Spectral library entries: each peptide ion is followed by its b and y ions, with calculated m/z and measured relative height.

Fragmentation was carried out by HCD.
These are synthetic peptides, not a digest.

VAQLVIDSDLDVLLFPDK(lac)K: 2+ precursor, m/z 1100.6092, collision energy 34
147.113 <19> [y1]
171.113 <18> [b2]
299.171 <80> [b3]
347.229 <70> [y2]
412.255 <43> [b4]
511.324 <24> [b5]
559.309 <100> [y4]
706.377 <40> [y5]
819.461 <17> [y6]
932.545 <9> [y7]
1015.556 <14> [y17^2]
1146.641 <10> [y9]
1689.895 <13> [y14]

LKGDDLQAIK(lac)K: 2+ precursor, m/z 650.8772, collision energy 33
147.113 <12> [y1]
242.186 <16> [b2]
299.208 <2> [b3]
347.229 <56> [y2]
385.706 <1> [b7^2]
414.235 <4> [b4]
421.224 <1> [b8^2]
460.313 <16> [y3]
529.262 <7> [b5]
531.350 <20> [y4]
594.335 <53> [y10^2]
642.346 <1> [b6]
659.409 <8> [y5]
770.404 <5> [b7]
772.493 <14> [y6]
841.441 <18> [b8]
887.520 <11> [y7]
954.525 <13> [b9]
1002.547 <12> [y8]
1059.568 <100> [y9]
1154.642 <4> [b10]
1187.663 <4> [y10]

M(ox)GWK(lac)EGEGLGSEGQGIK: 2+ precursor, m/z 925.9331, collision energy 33
147.113 <29> [y1]
205.064 <20> [b2]
317.218 <27> [y3]
391.143 <93> [b3]
502.298 <41> [y5]
591.260 <34> [b4]
631.341 <12> [y6]
718.373 <25> [y7]
720.302 <14> [b5]
775.394 <64> [y8]
888.479 <21> [y9]
945.500 <68> [y10]
1131.564 <100> [y12]
1260.607 <67> [y13]
1460.723 <49> [y14]

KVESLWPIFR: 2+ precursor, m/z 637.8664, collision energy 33
175.119 <15> [y1]
228.171 <8> [b2]
322.187 <3> [y2]
357.213 <6> [b3]
416.247 <1> [y6^2]
435.271 <2> [y3]
444.245 <2> [b4]
532.324 <46> [y4]
557.329 <5> [b5]
718.404 <42> [y5]
743.409 <3> [b6]
831.488 <15> [y6]
918.520 <44> [y7]
953.545 <1> [b8]
1047.562 <100> [y8]
1146.631 <50> [y9]

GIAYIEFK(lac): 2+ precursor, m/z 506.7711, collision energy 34
171.113 <94> [b2]
242.150 <25> [b3]
386.200 <5> [y5^2]
405.213 <60> [b4]
495.245 <49> [y3]
608.329 <53> [y4]
771.392 <39> [y5]
842.429 <100> [y6]

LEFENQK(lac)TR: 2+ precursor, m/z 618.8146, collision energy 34
175.119 <18> [y1]
243.134 <45> [b2]
276.167 <15> [y2]
302.674 <1> [y4^2]
359.696 <1> [y5^2]
390.202 <4> [b3]
476.283 <19> [y3]
497.751 <4> [y7^2]
604.341 <17> [y4]
633.288 <1> [b5]
718.384 <60> [y5]
847.427 <45> [y6]
994.495 <100> [y7]
1123.538 <21> [y8]

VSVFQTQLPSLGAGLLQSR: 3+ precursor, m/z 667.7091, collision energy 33
175.119 <8> [y1]
187.108 <9> [b2]
252.150 <3> [y4^2]
262.151 <7> [y2]
286.176 <3> [b3]
390.210 <22> [y3]
503.294 <36> [y4]
549.817 <20> [y11^2]
561.303 <7> [b5]
616.378 <13> [y5]
662.351 <3> [b6]
673.399 <64> [y6]
744.436 <24> [y7]
790.409 <13> [b7]
801.458 <100> [y8]
903.493 <17> [b8]
914.542 <16> [y9]
1001.574 <23> [y10]
1087.578 <4> [b10]
1098.627 <50> [y11]
1211.711 <3> [y12]

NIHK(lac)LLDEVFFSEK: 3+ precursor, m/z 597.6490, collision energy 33
147.113 <24> [y1]
228.134 <100> [b2]
276.155 <8> [y2]
363.187 <30> [y3]
510.256 <18> [y4]
565.309 <23> [b4]
657.324 <30> [y5]
678.393 <12> [b5]
756.393 <15> [y6]
1000.462 <8> [y8]
1035.547 <12> [b8]

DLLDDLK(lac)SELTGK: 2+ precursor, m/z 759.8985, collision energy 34
147.113 <7> [y1]
204.134 <27> [y2]
229.118 <100> [b2]
305.182 <38> [y3]
342.202 <14> [b3]
417.732 <1> [y7^2]
418.266 <26> [y4]
457.229 <10> [b4]
474.274 <2> [y8^2]
531.787 <1> [y9^2]
547.309 <15> [y5]
572.256 <11> [b5]
634.341 <70> [y6]
645.843 <1> [y11^2]
685.340 <4> [b6]
834.457 <55> [y7]
885.456 <2> [b7]
947.541 <26> [y8]
1062.568 <39> [y9]
1101.531 <1> [b9]
1177.595 <82> [y10]
1290.679 <26> [y11]

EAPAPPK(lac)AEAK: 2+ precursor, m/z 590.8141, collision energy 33
147.113 <3> [y1]
201.087 <6> [b2]
218.150 <10> [y2]
298.140 <4> [b3]
347.193 <1> [y3]
358.203 <5> [y6^2]
369.177 <1> [b4]
406.729 <100> [y7^2]
418.230 <3> [y4]
442.248 <2> [y8^2]
466.230 <1> [b5]
490.774 <8> [y9^2]
526.293 <1> [y10^2]
618.346 <3> [y5]
715.398 <24> [y6]
763.398 <2> [b7]
812.451 <93> [y7]
834.436 <1> [b8]
883.488 <11> [y8]
980.541 <11> [y9]